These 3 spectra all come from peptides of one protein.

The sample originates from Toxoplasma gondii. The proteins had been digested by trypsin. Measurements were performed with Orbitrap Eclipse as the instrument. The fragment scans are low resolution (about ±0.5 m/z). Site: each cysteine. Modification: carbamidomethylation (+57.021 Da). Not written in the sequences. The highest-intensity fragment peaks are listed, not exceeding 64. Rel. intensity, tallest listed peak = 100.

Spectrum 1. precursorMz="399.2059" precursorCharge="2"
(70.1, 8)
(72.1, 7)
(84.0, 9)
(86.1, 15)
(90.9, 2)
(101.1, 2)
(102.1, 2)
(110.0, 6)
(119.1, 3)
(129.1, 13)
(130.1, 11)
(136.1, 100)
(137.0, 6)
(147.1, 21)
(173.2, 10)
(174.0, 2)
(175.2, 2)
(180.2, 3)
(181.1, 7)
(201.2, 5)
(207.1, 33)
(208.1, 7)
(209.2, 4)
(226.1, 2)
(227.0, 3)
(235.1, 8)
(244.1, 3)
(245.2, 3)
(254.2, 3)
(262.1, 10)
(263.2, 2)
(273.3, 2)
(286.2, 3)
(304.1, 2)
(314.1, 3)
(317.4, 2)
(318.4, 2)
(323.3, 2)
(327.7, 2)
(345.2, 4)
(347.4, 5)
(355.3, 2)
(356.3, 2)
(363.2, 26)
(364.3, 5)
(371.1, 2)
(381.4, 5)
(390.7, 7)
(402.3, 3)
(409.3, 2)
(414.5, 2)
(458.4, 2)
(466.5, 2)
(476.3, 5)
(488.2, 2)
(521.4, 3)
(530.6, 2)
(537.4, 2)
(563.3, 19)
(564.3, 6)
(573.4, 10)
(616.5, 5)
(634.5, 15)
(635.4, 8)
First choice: YASITDK
Match probability: 99%
Fragment ions: 86.1 is L/I immonium, 129.1 is y1-H2O, 147.1 is y1, 207.1 is a2, 235.1 is b2, 244.1 is y2-H2O, 262.1 is y2, 304.1 is b3-H2O, 345.2 is y3-H2O, 363.2 is y3, 364.3 is y3 iso1, 476.3 is y4, 563.3 is y5, 564.3 is y5 iso1, 634.5 is y6, 635.4 is y6 iso1

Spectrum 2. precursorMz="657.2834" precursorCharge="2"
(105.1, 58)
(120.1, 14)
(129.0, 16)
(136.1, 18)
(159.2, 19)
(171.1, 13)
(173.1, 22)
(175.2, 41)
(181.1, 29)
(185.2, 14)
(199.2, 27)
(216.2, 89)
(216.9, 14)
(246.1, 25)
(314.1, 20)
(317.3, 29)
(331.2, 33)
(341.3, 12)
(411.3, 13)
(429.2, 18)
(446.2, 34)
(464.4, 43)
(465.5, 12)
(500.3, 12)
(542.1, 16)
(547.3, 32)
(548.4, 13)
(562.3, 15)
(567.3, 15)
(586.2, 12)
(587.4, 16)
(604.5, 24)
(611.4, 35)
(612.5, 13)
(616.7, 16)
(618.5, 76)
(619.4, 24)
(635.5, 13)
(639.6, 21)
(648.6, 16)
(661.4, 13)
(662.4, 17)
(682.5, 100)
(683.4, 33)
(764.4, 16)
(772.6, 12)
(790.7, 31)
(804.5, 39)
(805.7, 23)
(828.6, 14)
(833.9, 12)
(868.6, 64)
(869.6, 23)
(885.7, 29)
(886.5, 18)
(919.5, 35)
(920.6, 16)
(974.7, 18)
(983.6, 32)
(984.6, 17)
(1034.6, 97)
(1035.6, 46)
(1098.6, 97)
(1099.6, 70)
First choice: SQDDWAM[Oxidation]FAAR
Match probability: 99%
Fragment ions: 120.1 is F immonium, 159.2 is W immonium, 175.2 is y1, 199.2 is b2-NH3, 216.2 is b2, 246.1 is y2, 314.1 is b3-NH3, 317.3 is y3, 331.2 is b3, 429.2 is b4-NH3, 446.2 is b4, 464.4 is y4, 465.5 is y4 iso1, 611.4 is y5, 612.5 is y5 iso1, 648.6 is p-H2O²⁺, 682.5 is y6, 683.4 is y6 iso1, 868.6 is y7, 869.6 is y7 iso1, 983.6 is y8, 984.6 is y8 iso1, 1098.6 is y9, 1099.6 is y9 iso1

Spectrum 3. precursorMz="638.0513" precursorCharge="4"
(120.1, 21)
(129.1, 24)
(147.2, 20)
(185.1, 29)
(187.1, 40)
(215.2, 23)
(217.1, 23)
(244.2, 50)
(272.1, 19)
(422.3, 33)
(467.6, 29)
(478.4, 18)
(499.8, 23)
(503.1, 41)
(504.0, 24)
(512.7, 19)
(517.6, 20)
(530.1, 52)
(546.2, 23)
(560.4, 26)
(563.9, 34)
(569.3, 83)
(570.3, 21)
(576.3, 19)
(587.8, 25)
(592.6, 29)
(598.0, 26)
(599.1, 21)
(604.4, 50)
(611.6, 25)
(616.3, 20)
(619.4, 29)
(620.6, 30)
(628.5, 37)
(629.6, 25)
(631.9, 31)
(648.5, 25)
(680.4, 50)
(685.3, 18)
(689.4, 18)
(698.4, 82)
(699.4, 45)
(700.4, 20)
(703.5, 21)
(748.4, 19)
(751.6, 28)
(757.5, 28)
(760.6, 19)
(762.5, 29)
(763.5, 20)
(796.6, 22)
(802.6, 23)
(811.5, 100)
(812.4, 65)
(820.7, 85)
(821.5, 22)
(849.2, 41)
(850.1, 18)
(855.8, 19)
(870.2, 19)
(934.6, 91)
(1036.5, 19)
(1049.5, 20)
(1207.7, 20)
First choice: KHADALDGQSLASETDVIEFCDK
Match probability: 99%
Fragment ions: 120.1 is F immonium, 129.1 is y1-H2O, 147.2 is y1, 422.3 is y3, 563.9 is y9²⁺, 569.3 is y4, 570.3 is y4 iso1, 604.4 is b12²⁺, 619.4 is b6-NH3, 628.5 is y10²⁺, 698.4 is y5, 699.4 is y5 iso1, 703.5 is b14-H2O²⁺, 751.6 is b7, 811.5 is y6, 812.4 is y6 iso1, 820.7 is b16²⁺, 870.2 is b17²⁺, 1049.5 is y19²⁺, 1207.7 is b12

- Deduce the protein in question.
  Translocation protein SEC62 (TGME49_293570, S8GVG0).

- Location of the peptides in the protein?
  KHADALDGQSLASETDVIEFCDK (61-83), SQDDWAMFAAR (230-240), YASITDK (292-298).

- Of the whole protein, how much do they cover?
  41 of 390 residues, which is 11%.